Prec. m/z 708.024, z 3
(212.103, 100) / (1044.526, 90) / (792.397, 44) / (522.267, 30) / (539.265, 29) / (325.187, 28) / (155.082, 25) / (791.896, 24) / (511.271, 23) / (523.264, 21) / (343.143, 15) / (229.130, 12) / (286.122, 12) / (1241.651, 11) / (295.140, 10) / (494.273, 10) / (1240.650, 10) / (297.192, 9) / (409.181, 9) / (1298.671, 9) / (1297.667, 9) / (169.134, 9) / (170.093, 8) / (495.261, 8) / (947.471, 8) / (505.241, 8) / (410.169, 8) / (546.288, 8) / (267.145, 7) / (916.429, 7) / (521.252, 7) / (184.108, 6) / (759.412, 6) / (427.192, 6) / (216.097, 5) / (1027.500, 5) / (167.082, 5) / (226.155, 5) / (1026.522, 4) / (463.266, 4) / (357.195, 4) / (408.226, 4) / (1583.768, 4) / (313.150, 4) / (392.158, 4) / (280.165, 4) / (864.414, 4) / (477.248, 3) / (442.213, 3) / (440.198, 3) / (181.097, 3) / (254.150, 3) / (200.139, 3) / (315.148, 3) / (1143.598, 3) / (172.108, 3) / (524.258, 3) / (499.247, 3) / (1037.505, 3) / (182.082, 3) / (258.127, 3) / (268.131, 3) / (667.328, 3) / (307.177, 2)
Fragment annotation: 216.097 -> b3; 254.150 -> internal GPV; 286.122 -> internal PGM; 295.140 -> b4-H2O; 313.150 -> b4; 325.187 -> internal PNI; 343.143 -> internal PGMG; 409.181 -> b5-H2O; 410.169 -> b5-NH3; 427.192 -> b5; 440.198 -> internal PGMGP; 499.247 -> internal PGMGR; 522.267 -> b6-H2O; 539.265 -> internal PGMGPV; 546.288 -> y6; 759.412 -> y8; 791.896 -> y17^2+; 792.397 -> y17^2+ isotope; 864.414 -> b10-H2O; 947.471 -> y10; 1026.522 -> y11-H2O; 1027.500 -> y11-NH3; 1044.526 -> y11; 1143.598 -> y12; 1240.650 -> y13; 1241.651 -> y13 isotope; 1297.667 -> y14; 1298.671 -> y14 isotope
Suggested sequence: GGTPNIPGMGPVPGMGRPGASSK
Estimated confidence: confident
Precursor neutral mass: 2121.050 Da | Residues whose order the peaks leave open: G1-T3, P7-M9, G14-M15, G16-R17, P18-K23

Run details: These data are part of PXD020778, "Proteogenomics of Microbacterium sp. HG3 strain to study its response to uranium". Organism(s): Microbacterium sp. The peptides result from digestion with trypsin. Tandem mass spectra were obtained on Q Exactive HF.